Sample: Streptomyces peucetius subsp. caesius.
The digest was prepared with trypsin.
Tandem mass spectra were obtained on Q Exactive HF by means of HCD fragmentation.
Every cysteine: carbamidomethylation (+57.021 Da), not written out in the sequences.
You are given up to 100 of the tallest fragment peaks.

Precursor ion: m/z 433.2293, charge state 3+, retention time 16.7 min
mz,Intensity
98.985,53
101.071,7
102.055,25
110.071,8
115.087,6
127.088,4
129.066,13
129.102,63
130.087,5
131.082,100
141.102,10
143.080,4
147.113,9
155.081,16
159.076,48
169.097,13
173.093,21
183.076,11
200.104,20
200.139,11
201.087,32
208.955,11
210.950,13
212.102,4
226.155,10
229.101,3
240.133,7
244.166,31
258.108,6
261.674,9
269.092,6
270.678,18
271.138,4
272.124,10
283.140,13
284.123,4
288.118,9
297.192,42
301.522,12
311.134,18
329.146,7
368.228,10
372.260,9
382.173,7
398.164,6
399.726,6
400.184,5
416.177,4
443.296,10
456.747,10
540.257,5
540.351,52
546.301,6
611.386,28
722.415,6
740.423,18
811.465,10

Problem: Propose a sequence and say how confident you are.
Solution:
  SAEAGAAEAPAKPK | almost certain, 99%

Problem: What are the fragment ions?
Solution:
147.113	y1
244.166	y2
372.260	y3
443.296	y4
540.351	y5
270.678	y5^2+
611.386	y6
740.423	y7
811.465	y8
159.076	b2
288.118	b3
416.177	b5
129.102	y1-18
130.087	y1-17
226.155	y2-18
722.415	y7-18
398.164	b5-18
131.082	a2
101.071	int AG-28
115.087	int AA-28
129.066	int AG
141.102	int AP-28
143.080	int AA
169.097	int AP
173.093	int AE-28
183.076	int AE-18
200.104	int AGA
200.139	int AK
201.087	int AE
240.133	int APA
258.108	int EAG
271.138	int AGAA
272.124	int AEA
297.192	int PAK
329.146	int AEAG
368.228	int APAK
102.055	imm E

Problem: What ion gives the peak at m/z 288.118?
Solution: The annotation at m/z 288.118 is b3, which stands for the first 3 residues (SAE), charge 1+.

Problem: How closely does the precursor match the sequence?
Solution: We calculate m/z 433.2297, so the error is -1.0 ppm.

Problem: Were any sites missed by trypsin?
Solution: There are none.